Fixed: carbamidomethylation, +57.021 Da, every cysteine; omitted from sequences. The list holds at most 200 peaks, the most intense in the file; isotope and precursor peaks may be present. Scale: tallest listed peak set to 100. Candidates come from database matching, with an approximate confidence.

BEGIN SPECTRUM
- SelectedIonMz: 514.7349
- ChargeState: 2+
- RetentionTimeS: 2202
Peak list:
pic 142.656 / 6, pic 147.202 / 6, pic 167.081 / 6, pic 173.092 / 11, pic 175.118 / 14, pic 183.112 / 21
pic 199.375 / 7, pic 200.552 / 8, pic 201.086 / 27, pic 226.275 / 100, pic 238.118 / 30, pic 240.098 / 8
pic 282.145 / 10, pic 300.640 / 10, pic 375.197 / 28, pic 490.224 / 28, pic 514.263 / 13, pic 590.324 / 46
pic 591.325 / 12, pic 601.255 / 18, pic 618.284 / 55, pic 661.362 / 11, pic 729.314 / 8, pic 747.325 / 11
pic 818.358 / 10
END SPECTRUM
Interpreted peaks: {"175.12": "y1+ +R", "375.20": "y3+ +AE", "490.22": "y4+ +D", "618.28": "y5+ +Q", "747.33": "y6+ +E", "818.36": "y7+ +A", "282.15": "b3+ +[Gln->pyro-Glu]-QVA", "601.26": "y5-NH3+", "300.64": "y5-H2O++", "729.31": "y6-H2O+", "183.11": "a2+", "173.09": "int(AE-CO)", "201.09": "int(AE)"}
Best match: [Gln->pyro-Glu]-QVAEQDAER - 99%
Mass error: -1.8 ppm; Intensity explained: 50%; Protein match: Prohibitin (CHLRE_12g519350v5, A8J633); Protein positions: 195-203; Observed mass: 1027.455 Da; Order taken from the database: Q1-V2, A7-E8

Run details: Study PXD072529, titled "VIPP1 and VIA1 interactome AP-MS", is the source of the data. Organisms in this study: Synechocystis sp. PCC 6803 and Chlamydomonas reinhardtii. Recorded for this sample: extract: co-immunoprecipitation eluate, in-gel trypsin digest. Proteins were proteolysed with trypsin. MS/MS fragmentation: HCD.